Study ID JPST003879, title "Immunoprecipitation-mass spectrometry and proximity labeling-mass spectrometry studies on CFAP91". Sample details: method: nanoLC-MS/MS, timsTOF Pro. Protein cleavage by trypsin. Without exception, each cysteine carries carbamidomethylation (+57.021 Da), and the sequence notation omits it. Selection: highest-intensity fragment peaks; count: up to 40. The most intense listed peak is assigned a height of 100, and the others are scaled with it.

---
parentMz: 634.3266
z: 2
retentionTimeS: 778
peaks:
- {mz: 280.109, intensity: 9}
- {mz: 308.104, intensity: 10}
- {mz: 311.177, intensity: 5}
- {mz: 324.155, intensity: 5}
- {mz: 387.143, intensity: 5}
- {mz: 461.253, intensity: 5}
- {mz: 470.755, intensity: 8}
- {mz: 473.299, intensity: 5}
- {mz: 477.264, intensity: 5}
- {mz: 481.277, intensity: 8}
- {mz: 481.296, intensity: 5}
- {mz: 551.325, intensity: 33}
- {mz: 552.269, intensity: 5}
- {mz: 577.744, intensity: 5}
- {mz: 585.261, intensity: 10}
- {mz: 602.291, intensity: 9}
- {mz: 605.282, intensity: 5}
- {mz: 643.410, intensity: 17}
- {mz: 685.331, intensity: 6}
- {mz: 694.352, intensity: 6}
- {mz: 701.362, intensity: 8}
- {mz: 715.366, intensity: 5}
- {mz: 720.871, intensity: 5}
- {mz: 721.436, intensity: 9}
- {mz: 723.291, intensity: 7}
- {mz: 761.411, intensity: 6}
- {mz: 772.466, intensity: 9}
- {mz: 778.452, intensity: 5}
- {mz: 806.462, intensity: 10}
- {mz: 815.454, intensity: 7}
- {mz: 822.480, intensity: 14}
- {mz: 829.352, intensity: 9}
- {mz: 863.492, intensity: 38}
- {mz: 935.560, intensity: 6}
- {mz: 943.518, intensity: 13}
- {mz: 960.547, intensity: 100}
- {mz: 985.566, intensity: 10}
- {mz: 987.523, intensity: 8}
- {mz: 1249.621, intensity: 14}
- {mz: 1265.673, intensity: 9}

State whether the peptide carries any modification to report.
No modifications to list.

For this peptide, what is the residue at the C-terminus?
K (lysine).

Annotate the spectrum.
960.547,y9
863.492,y8
643.410,y6
943.518,y9-NH3
308.104,b2
602.291,internal PGYGIN
280.109,a2
473.299,y4
387.143,b3-H2O

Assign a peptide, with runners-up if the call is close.
CFPGYGINVLK [99%]

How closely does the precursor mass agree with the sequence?
The calculated m/z equals 634.3288; accordingly, the error equals -3.5 ppm.

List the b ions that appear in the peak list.
b2.

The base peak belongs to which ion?
Ion y9 is the peak at m/z 960.547: the last 9 residues (PGYGINVLK), charge 1+.